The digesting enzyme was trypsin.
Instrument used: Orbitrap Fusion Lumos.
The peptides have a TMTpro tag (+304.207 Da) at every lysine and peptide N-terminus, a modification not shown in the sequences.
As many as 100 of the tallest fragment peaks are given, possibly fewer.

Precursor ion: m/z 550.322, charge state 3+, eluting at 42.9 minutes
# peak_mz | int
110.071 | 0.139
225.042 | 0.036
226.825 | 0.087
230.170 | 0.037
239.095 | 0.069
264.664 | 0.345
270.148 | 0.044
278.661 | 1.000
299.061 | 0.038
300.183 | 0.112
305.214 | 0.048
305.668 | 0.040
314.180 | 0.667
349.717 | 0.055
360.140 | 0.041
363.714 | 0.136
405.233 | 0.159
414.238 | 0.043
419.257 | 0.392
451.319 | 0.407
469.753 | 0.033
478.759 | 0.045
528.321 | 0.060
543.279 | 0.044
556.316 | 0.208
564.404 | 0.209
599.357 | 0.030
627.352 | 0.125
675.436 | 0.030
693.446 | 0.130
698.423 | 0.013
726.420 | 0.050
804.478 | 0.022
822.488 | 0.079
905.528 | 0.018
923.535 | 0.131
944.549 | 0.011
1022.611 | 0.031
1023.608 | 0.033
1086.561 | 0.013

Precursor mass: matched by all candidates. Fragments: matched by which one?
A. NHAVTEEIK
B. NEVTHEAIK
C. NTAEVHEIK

(A)
For the b and y ions, the match counts are 16 for A, 4 for B and 6 for C.

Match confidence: firm, 99%
Annotated peaks: 278.66 b2^2+ | 314.18 b3^2+ | 451.32 y1 | 419.26 b1 | 564.40 y2 | 556.32 b2 | 405.23 b5-18^2+ | 110.07 immonium H | 363.71 b4^2+ | 923.54 y5 | 693.45 y3 | 627.35 b3 | 822.49 y4 | 528.32 a2 | 726.42 b4 | 305.21 intact tag | 478.76 b6^2+ | 270.15 b2-17^2+ | 543.28 b7^2+ | 414.24 b5^2+ | 360.14 internal TEE | 305.67 b3-17^2+ | 1023.61 y6 isotope | 469.75 b6-18^2+ | 1022.61 y6 | 675.44 y3-18 | 599.36 a3 | 804.48 y4-18 | 905.53 y5-18 | 698.42 a4